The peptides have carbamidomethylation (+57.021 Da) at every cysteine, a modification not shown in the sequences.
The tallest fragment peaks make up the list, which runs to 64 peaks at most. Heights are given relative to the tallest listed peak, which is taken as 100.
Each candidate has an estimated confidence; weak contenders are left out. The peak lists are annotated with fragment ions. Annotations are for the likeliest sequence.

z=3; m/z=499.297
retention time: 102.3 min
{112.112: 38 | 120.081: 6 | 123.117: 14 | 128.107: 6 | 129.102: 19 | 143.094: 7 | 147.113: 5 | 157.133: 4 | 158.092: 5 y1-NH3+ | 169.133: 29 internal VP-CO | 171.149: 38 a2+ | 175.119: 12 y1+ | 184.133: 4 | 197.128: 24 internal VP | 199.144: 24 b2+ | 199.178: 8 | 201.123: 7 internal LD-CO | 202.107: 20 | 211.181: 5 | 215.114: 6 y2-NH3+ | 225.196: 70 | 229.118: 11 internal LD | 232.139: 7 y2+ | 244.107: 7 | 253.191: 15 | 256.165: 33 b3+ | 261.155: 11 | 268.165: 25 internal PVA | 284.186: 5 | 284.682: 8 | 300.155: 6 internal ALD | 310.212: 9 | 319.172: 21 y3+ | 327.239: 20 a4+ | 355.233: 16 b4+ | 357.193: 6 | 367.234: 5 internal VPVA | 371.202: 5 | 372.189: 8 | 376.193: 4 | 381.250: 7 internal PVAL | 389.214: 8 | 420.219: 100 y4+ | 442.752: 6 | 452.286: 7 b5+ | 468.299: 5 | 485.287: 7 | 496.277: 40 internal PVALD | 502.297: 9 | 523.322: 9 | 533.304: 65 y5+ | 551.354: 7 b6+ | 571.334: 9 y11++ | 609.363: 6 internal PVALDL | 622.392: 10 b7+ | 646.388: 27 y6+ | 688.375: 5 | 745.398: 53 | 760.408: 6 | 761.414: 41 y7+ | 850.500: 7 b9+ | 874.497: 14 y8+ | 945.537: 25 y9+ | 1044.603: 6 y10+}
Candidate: VVGVPVALDLITSGR
P(correct): 90%
Elemental formula: C67H118N18O20
Calculated monoisotopic mass: 1494.8770 Da
Cleavages seen: 13 of 14
Source protein: Peroxisomal bifunctional enzyme (Ehhadh, Q9DBM2)
Position in protein: 140-154
Protein's organism: Mus musculus
Order not fixed by the main ion series: none

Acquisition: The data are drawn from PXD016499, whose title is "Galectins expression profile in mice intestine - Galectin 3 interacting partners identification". This one is from Mus musculus. Conditions of this sample: strain: C57BL/6; material: jejunum enterocytes. Digestion of the proteins employed trypsin. Fragmented by HCD.